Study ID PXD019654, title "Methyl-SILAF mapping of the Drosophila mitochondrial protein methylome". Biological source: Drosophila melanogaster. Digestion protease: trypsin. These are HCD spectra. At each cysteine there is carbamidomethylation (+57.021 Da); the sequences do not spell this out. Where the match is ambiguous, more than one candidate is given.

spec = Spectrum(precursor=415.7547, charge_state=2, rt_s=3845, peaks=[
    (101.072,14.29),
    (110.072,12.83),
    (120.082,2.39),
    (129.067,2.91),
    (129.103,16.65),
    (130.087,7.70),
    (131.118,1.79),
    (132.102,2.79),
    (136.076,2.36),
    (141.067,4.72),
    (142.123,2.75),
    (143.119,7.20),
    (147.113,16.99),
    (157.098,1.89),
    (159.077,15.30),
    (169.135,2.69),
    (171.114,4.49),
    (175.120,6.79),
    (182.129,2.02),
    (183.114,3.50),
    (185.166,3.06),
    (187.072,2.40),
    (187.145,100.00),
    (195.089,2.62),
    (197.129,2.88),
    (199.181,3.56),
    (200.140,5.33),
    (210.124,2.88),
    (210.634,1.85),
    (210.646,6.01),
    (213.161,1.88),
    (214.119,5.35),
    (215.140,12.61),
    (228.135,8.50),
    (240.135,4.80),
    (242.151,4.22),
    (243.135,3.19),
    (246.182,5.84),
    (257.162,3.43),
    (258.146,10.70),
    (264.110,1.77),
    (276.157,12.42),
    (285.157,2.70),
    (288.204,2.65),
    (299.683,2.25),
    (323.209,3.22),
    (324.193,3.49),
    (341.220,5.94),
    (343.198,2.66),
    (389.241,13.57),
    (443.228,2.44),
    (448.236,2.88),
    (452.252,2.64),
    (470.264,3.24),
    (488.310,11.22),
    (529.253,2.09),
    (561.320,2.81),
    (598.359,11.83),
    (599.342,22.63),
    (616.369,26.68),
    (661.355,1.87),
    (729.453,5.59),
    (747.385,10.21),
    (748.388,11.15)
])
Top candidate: TLQVIEK
Confidence in the match: confident, 99%
Elemental formula: C37H67N9O12
Theoretical neutral mass: 829.4909 Da
Precursor mass error: +4.7 ppm
Backbone bonds with an ion: 6 of 6
From protein: Leucine-rich PPR motif-containing protein, mitochondrial (bsf, Q9VJ86)
Protein's organism: Drosophila melanogaster
Neutral mass: 829.495 Da
Fragment assignments:
101.072  imm Q
129.103  y1-H2O
130.087  y1-NH3
147.113  y1
185.166  int(VI-CO)
187.145  a2
197.129  b2-H2O
200.140  int(QV-CO)
213.161  int(VI)
215.140  b2
228.135  int(QV)
242.151  int(LQ)
243.135  int(IE)
258.146  y2-H2O
276.157  y2
299.683  y5-H2O^2+
341.220  int(LQV)
343.198  b3
389.241  y3
470.264  int(QVIE)
488.310  y4
598.359  y5-H2O
599.342  y5-NH3
616.369  y5
729.453  y6